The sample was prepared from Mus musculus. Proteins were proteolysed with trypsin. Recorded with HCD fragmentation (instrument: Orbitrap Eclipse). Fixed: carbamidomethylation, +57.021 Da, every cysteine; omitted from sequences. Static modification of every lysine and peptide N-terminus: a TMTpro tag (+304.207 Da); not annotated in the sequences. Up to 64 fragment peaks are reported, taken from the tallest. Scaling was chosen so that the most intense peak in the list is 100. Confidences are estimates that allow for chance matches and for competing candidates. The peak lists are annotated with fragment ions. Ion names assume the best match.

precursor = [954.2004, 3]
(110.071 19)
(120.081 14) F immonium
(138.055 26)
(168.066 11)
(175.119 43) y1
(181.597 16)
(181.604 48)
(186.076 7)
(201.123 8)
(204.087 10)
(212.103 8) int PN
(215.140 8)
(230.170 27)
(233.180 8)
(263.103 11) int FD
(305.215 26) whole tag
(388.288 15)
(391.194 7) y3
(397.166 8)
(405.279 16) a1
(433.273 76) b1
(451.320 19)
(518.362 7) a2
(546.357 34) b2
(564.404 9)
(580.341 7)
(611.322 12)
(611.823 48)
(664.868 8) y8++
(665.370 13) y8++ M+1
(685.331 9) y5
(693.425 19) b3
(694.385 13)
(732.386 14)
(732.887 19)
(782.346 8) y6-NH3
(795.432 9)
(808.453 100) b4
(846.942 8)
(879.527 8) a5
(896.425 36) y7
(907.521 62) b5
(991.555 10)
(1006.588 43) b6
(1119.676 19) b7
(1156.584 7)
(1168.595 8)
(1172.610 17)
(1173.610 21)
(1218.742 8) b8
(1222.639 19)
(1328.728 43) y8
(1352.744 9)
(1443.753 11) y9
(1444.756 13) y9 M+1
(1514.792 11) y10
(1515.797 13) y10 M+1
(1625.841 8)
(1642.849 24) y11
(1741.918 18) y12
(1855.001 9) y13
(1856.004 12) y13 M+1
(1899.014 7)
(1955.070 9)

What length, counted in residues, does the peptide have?
19 residues.

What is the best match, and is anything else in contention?
QLFDVVIVQADKPNFFTDR, confident, 99%

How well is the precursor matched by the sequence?
Using the theoretical m/z of 954.1999, one obtains an error of +0.5 ppm.

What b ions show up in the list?
b1, b2, b3, b4, b5, b6, b7 and b8.

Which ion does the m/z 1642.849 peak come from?
The peak at m/z 1642.849 comes from y11, that is, the last 11 residues (QADKPNFFTDR), charge 1+.